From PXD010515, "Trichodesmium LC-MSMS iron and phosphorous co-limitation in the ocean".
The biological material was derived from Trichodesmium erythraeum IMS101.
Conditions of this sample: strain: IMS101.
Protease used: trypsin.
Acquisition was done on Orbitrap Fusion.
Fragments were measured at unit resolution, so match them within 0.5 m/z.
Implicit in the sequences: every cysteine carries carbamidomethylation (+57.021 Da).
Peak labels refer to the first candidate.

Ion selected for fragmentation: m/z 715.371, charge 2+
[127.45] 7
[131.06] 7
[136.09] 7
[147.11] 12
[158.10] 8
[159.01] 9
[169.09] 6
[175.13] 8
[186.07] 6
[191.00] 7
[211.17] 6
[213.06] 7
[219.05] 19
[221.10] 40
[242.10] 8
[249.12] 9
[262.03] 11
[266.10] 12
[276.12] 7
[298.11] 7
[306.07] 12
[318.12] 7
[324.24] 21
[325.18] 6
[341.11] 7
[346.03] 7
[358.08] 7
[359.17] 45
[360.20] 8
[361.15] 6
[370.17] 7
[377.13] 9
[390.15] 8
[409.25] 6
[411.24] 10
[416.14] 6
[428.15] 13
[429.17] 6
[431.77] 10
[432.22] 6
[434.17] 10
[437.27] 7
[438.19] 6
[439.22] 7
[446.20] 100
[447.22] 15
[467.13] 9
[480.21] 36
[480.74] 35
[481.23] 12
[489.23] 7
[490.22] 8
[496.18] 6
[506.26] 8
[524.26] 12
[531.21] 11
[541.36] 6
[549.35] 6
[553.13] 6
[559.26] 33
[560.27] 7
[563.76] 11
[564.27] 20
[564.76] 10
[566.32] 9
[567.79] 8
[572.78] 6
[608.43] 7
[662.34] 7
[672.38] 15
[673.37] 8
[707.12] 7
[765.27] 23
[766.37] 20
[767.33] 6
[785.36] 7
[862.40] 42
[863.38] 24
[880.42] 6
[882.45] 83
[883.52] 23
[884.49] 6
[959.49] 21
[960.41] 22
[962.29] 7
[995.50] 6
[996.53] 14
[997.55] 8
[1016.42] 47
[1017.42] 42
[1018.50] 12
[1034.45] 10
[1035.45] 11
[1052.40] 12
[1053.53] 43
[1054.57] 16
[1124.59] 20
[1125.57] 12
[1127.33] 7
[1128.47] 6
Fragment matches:
a2	131.06
y1	147.11
b2	159.01
y2	262.03
b3	306.07
y3-H2O	341.11
y3	359.17
y3 iso1	360.20
b4	377.13
b5-H2O	416.14
y4-H2O	428.15
b5	434.17
y4	446.20
y4 iso1	447.22
b6-NH3	531.21
y5	559.26
y5 iso1	560.27
y6	672.38
y6 iso1	673.37
y7	785.36
y8	882.45
y8 iso1	883.52
y9	996.53
y9 iso1	997.55
y10	1053.53
y10 iso1	1054.57
y11	1124.59
y11 iso1	1125.57
Rank 1: SAM(ox)AGNPLLISPDK [almost certain]
Chemical formula: C61H104N16O21S
Calculated monoisotopic mass: 1428.7283 Da
Backbone bonds with an ion: 12 of 13